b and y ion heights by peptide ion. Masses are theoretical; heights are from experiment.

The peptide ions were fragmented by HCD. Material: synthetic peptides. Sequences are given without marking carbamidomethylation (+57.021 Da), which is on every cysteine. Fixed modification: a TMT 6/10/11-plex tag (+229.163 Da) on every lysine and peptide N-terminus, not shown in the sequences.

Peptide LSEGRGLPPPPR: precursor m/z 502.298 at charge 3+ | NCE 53
175.119 70 y1
233.642 12 y4++
272.172 26 y2
282.169 2 y5++
343.254 43 b1
369.224 50 y3
386.729 53 b5++
415.240 100 b6++
430.286 29 b2
466.277 54 y4
471.782 63 b7++
473.783 1 y9++
520.309 2 b8++
559.329 21 b3
563.330 27 y5
616.350 11 b4
617.361 4 b10++
733.436 4 y7
829.473 1 b6

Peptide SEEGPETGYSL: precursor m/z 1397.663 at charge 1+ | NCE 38
219.134 5 y2
317.202 45 b1
446.245 93 b2
540.266 2 y5
575.287 100 b3
632.309 75 b4
729.362 13 b5
766.362 3 y7
858.404 55 b6
959.452 18 b7
1016.473 28 b8
1179.537 11 b9
1266.569 5 b10

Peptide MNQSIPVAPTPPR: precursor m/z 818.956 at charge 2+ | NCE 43
175.119 34 y1
272.172 9 y2
361.211 37 b1
369.224 56 y3
475.254 46 b2
567.325 18 y5
603.312 43 b3
638.362 12 y6
690.344 100 b4
803.428 56 b5
834.483 49 y8
947.567 7 y9
999.549 12 b7
1034.599 13 y10
1070.587 9 b8
1276.701 10 y12

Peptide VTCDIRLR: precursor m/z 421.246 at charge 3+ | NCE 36
175.119 14 y1
222.656 3 y3++
279.198 100 y4++
288.203 10 y2
329.239 12 b1
430.286 8 b2
467.250 5 y7++
487.768 3 b6++
557.388 1 y4
590.317 4 b3
705.344 29 b4
933.493 1 y7

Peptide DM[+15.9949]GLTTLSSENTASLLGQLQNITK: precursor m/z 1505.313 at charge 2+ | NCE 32
345.197 50 b1
376.276 87 y1
477.323 94 y2
492.233 16 b2
590.407 39 y3
662.338 28 b4
704.450 61 y4
763.386 22 b5
832.509 54 y5
864.433 21 b6
945.593 47 y6
977.518 45 b7
1064.550 28 b8
1073.652 14 y7
1130.673 100 y8
1151.582 6 b9
1243.757 43 y9
1280.624 18 b10
1356.841 16 y10
1394.667 11 b11
1443.873 31 y11
1514.910 17 y12
1730.001 16 y14